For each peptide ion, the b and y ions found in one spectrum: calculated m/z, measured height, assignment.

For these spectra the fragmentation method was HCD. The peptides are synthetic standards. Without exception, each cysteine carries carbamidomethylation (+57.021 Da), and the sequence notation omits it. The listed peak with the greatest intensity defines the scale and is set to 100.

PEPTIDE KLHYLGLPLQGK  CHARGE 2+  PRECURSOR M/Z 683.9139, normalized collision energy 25
[147.113:5] [y1]
[204.134:23] [y2]
[242.186:7] [b2]
[332.193:11] [y3]
[379.245:23] [b3]
[413.253:1] [b7^2+]
[445.277:2] [y4]
[461.779:3] [b8^2+]
[518.321:3] [b9^2+]
[542.330:39] [y5]
[563.324:100] [y10^2+]
[582.350:10] [b10^2+]
[610.861:5] [b11^2+]
[619.866:24] [y11^2+]
[655.393:25] [b5]
[712.435:38] [y7]
[825.498:51] [b7]
[825.519:51] [y8]
[922.551:2] [b8]
[988.583:29] [y9]
[1035.635:9] [b9]
[1125.641:10] [y10]
[1163.693:12] [b10]
[1220.715:3] [b11]
[1238.726:5] [y11]

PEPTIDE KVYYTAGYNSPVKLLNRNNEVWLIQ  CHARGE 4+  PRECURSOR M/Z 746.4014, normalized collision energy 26
[147.076:100] [y1]
[228.171:3] [b2]
[260.160:33] [y2]
[373.245:2] [y3]
[391.234:2] [b3]
[554.297:2] [b4]
[559.324:1] [y4]
[574.275:3] [b10^2+]
[622.801:2] [b11^2+]
[655.345:1] [b5]
[672.335:2] [b12^2+]
[726.382:3] [b6]
[775.738:9] [b20^3+]
[776.753:1] [y20^3+]
[783.404:1] [b7]
[792.925:3] [b14^2+]
[808.760:43] [b21^3+]
[849.467:2] [b15^2+]
[864.790:4] [y22^3+]
[870.787:60] [b22^3+]
[908.482:69] [b23^3+]
[946.176:12] [b24^3+]
[1147.542:2] [b10]
[1212.637:9] [b21^2+]
[1305.677:7] [b22^2+]
[1362.219:4] [b23^2+]

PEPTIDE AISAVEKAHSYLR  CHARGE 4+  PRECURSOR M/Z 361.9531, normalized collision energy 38
[175.119:51] [y1]
[185.128:10] [b2]
[272.160:1] [b3]
[288.203:16] [y2]
[338.182:39] [y5^2+]
[368.205:1] [y9^3+]
[373.701:11] [y6^2+]
[424.231:1] [b12^3+]
[437.748:23] [y7^2+]
[451.266:23] [y3]
[502.270:14] [y8^2+]
[538.298:100] [y4]
[551.804:8] [y9^2+]
[587.322:3] [y10^2+]
[630.838:2] [y11^2+]
[675.357:85] [y5]
[746.394:100] [y6]
[874.489:32] [y7]
[1003.532:23] [y8]
[1102.600:1] [y9]

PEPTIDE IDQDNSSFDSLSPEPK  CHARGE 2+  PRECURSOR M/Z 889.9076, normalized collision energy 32
[147.113:5] [y1]
[229.118:15] [b2]
[244.166:100] [y2]
[357.177:9] [b3]
[373.208:3] [y3]
[470.261:76] [y4]
[472.204:11] [b4]
[557.293:62] [y5]
[586.247:4] [b5]
[670.377:10] [y6]
[673.279:4] [b6]
[757.409:37] [y7]
[872.436:39] [y8]
[1019.504:41] [y9]
[1106.536:51] [y10]
[1193.568:39] [y11]
[1307.611:27] [y12]
[1422.638:29] [y13]
[1550.697:3] [y14]
[1665.724:4] [y15]

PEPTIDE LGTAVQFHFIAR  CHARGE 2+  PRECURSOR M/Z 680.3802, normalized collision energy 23
[171.113:7] [b2]
[175.119:36] [y1]
[246.156:5] [y2]
[272.160:7] [b3]
[343.198:8] [b4]
[359.240:4] [y3]
[442.266:5] [b5]
[506.309:9] [y4]
[509.285:8] [y8^2+]
[544.804:11] [y9^2+]
[557.806:5] [b10^2+]
[570.325:3] [b6]
[595.327:100] [y10^2+]
[623.838:13] [y11^2+]
[643.367:16] [y5]
[790.436:16] [y6]
[854.452:4] [b8]
[918.494:24] [y7]
[1017.563:10] [y8]
[1088.600:5] [y9]

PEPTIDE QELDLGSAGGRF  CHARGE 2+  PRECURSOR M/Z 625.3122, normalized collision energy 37
[166.086:7] [y1]
[258.108:20] [b2]
[322.187:2] [y2]
[371.193:6] [b3]
[379.209:3] [y3]
[436.230:15] [y4]
[507.267:16] [y5]
[542.773:9] [b11^2+]
[594.299:22] [y6]
[651.321:100] [y7]
[764.405:64] [y8]
[879.432:45] [y9]
[992.516:38] [y10]
[1121.559:7] [y11]

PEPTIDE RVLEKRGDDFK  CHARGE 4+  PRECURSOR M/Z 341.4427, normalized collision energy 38
[147.113:61] [y1]
[256.177:100] [b2]
[294.181:30] [y2]
[318.854:3] [b8^3+]
[369.261:30] [b3]
[391.753:2] [b6^2+]
[409.208:4] [y3]
[420.264:3] [b7^2+]
[477.778:16] [b8^2+]
[498.303:9] [b4]
[535.291:8] [b9^2+]
[626.398:3] [b5]
[737.358:3] [y6]

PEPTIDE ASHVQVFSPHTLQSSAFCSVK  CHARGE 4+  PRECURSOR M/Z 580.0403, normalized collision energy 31
[147.113:27] [y1]
[159.076:9] [b2]
[246.181:7] [y2]
[262.135:5] [b5^2+]
[296.135:20] [b3]
[311.669:5] [b6^2+]
[320.660:25] [y5^2+]
[333.213:16] [y3]
[356.178:5] [y6^2+]
[395.204:23] [b4]
[428.719:10] [b8^2+]
[443.210:5] [y8^2+]
[478.249:6] [b13^3+]
[493.244:49] [y4]
[523.262:44] [b5]
[545.775:6] [b10^2+]
[596.299:30] [b11^2+]
[622.331:45] [b6]
[640.312:100] [y5]
[652.841:32] [b12^2+]
[682.835:9] [y12^2+]
[711.349:84] [y6]
[716.870:43] [b13^2+]
[731.361:15] [y13^2+]
[760.386:17] [b14^2+]
[769.399:10] [b7]
[774.877:12] [y14^2+]
[798.381:28] [y7]
[803.902:7] [b15^2+]
[839.421:9] [b16^2+]
[848.412:12] [y15^2+]
[856.431:9] [b8]
[885.413:36] [y8]

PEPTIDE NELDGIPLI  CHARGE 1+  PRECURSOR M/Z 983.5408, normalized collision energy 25
[244.093:21] [b2]
[245.186:3] [y2]
[342.239:100] [y3]
[357.177:24] [b3]
[455.323:5] [y4]
[472.204:16] [b4]
[529.225:84] [b5]
[642.309:97] [b6]
[739.362:7] [b7]
[740.455:3] [y7]
[852.446:7] [b8]

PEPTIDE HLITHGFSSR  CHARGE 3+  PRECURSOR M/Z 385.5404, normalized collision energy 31
[175.119:11] [y1]
[251.150:32] [b2]
[262.151:4] [y2]
[301.674:22] [b5^2+]
[330.185:13] [b6^2+]
[345.670:39] [y6^2+]
[349.183:22] [y3]
[364.234:10] [b3]
[396.193:22] [y7^2+]
[452.735:7] [y8^2+]
[465.282:17] [b4]
[496.251:26] [y4]
[509.277:9] [y9^2+]
[553.273:100] [y5]
[690.332:13] [y6]
[791.379:12] [y7]